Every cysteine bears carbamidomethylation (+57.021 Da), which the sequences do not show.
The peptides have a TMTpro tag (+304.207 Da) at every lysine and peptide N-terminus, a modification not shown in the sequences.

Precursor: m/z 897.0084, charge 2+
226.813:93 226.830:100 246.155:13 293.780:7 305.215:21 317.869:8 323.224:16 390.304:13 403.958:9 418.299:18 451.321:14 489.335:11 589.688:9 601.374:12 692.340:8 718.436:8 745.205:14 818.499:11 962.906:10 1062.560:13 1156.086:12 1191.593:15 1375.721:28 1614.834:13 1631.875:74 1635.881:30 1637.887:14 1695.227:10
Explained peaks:
  246.155 y2
  305.215 tag ion
  390.304 a1
  418.299 b1
  489.335 b2
  692.340 y6
  818.499 b5
  1062.560 y10
  1191.593 y11
  1375.721 y13
Possible identities:
  LALESLGLGPYEAR (99%)
Modifications: only the fixed ones | Calculated mass: 1792.0055 Da | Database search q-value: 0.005 | Observed mass: 1792.002 Da | Residues whose order the peaks leave open: L6-L8, G9-E12, A13-R14

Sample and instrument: Cleaved with trypsin. Tandem mass spectra were obtained on Orbitrap Fusion Lumos.